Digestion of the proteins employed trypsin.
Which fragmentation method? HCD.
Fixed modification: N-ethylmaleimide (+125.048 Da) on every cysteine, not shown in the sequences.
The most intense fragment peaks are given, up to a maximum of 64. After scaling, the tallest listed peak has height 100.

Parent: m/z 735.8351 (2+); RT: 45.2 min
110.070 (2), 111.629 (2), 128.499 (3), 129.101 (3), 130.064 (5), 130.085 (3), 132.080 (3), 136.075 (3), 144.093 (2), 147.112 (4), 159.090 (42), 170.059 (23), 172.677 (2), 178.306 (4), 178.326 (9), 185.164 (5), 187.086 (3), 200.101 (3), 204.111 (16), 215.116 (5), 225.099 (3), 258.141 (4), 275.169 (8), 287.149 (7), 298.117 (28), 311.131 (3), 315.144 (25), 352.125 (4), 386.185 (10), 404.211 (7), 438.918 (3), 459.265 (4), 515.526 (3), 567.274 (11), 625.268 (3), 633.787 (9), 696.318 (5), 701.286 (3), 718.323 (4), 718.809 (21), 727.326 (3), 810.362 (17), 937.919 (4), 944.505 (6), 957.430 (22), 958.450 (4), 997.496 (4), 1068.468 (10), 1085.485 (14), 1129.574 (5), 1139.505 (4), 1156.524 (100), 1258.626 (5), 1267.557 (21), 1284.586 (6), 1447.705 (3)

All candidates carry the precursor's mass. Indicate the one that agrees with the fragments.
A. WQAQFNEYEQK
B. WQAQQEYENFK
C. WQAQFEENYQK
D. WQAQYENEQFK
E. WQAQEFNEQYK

WQAQFNEYEQK, option A.

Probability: 0.99
Ions assigned: y(1)-18 (129.101), y(1)-17 (130.085), Imm-Y (136.075), y(1) (147.112), Imm-W (159.090), QA internal (200.101), y(2)-17 (258.141), y(2) (275.169), a(2) (287.149), b(2)-17 (298.117), b(2) (315.144), b(3) (386.185), y(3) (404.211), y(4) (567.274), y(10)-18^2 (633.787), y(5) (696.318), parent-17^2 (727.326), y(6) (810.362), y(7) (957.430), y(8)-17 (1068.468), y(8) (1085.485), y(9)-17 (1139.505), y(9) (1156.524), y(10)-17 (1267.557), y(10) (1284.586)